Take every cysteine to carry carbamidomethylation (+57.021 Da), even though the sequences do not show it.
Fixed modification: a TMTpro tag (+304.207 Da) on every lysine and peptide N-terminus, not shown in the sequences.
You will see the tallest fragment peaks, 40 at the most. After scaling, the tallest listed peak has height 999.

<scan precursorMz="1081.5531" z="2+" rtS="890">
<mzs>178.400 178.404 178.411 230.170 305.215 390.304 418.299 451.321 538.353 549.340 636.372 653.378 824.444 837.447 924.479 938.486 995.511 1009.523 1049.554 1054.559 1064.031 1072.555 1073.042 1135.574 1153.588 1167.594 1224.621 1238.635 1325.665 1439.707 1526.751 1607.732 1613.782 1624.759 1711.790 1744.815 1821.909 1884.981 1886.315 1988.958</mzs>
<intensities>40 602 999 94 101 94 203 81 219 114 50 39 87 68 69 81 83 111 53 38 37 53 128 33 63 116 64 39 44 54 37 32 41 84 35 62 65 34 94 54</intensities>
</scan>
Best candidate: IMSSNSASAANGNDSK (99%)
PTMs: only the fixed ones | Monoisotopic mass: 2161.0930 Da | Precursor error: -0.6 ppm | Matched intensity: 52% | Protein match: Polypyrimidine tract-binding protein 1 (PTBP1, P26599) | Location: 30-45 | Species: Homo sapiens
Fragment matches:
305.22 → whole tag
390.30 → a1+
418.30 → b1+
451.32 → y1+
538.35 → y2+
549.34 → b2+
636.37 → b3+
653.38 → y3+
824.44 → y5+
837.45 → b5+
924.48 → b6+
938.49 → y6+
995.51 → b7+
1009.52 → y7+
1072.56 → precursor-H2O++
1073.04 → precursor-NH3++
1135.57 → b9-H2O+
1153.59 → b9+
1167.59 → y9+
1224.62 → b10+
1238.64 → y10+
1325.67 → y11+
1439.71 → y12+
1526.75 → y13+
1607.73 → b14-NH3+
1613.78 → y14+
1624.76 → b14+
1711.79 → b15+
1744.82 → y15+

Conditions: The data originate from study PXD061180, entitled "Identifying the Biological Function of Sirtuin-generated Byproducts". Source species: Homo sapiens. Experimental condition: strain: HCT116; material: cell lysate; extract: soluble fraction after 48-58 °C heat gradient; multiplexed treatments: water control, O-acetyl-ADP-ribose, ADP-ribose, nicotinamide, NAD, AMP (1 mM each). The protease used was trypsin. Instrument: Orbitrap Fusion Lumos (fragmentation by HCD).